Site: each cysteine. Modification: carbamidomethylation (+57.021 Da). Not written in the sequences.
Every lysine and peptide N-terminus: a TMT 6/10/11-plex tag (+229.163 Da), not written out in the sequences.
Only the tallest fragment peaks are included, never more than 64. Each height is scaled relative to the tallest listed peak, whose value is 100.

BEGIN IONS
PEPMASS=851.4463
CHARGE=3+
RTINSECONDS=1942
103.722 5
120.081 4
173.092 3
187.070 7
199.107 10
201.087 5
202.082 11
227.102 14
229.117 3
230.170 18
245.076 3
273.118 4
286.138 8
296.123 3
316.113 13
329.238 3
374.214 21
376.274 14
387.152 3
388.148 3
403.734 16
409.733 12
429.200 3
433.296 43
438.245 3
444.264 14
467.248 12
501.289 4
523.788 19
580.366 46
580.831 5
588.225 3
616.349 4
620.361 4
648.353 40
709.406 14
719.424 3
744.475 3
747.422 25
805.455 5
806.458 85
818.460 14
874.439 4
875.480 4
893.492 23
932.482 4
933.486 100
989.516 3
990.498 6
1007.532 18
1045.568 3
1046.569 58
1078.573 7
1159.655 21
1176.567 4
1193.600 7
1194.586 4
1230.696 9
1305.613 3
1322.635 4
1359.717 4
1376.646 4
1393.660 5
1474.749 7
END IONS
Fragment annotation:
376.274 → y1 +K
433.296 → y2 +G
580.366 → y3 +F
709.406 → y4 +E
806.458 → y5 +P
403.734 → y5++
893.492 → y6 +S
1007.532 → y7 +N
1078.573 → y8 +A
1193.600 → y9 +D
1322.635 → y10 +E
329.238 → b1 +V
444.264 → b2 +D
501.289 → b3 +G
648.353 → b4 +F
747.422 → b5 +V
818.460 → b6 +A
933.486 → b7 +D
1046.569 → b8 +L
1159.655 → b9 +I
1230.696 → b10 +A
1474.749 → b12 +ED
875.480 → y6-H2O
438.245 → y6-H2O++
989.516 → y7-H2O
990.498 → y7-NH3
1176.567 → y9-NH3
1305.613 → y10-NH3
1376.646 → y11-NH3
620.361 → a4
719.424 → a5
173.092 → internal AE-CO
187.070 → internal AD
199.107 → internal PE-CO
201.087 → internal AE
202.082 → internal NS
227.102 → internal PE
229.117 → internal DL
245.076 → internal ED
273.118 → internal ANS
286.138 → internal VAD
316.113 → internal AED
387.152 → internal AEDA
388.148 → internal DANS
429.200 → internal IAED
120.081 → imm F
230.170 → whole tag
Interpretation: VDGFVADLIAEDANSPEFGK 99%
Modified residues: only the fixed ones
Molecular formula: C109[13C]8H180N24[15N]2O37
Theoretical neutral mass: 2551.3212 Da
Precursor error: -1.6 ppm
Intensity explained: 86%
Cleavages seen: 19 of 19
Precursor neutral mass: 2551.317 Da

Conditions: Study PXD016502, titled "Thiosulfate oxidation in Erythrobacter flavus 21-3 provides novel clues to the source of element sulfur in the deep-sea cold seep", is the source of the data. Sample origin: Qipengyuania flava. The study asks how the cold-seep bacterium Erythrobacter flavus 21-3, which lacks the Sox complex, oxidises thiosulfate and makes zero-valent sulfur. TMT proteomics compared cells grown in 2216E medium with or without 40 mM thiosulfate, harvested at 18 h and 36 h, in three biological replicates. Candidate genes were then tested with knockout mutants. Conditions of this sample: strain: 21-3; genome: CP032228; material: cells; genotype: wild type; medium: 2216E marine broth in artificial seawater. Digestion of the proteins employed trypsin. The peptide ions were fragmented by HCD; the mass spectrometer was Q Exactive Plus.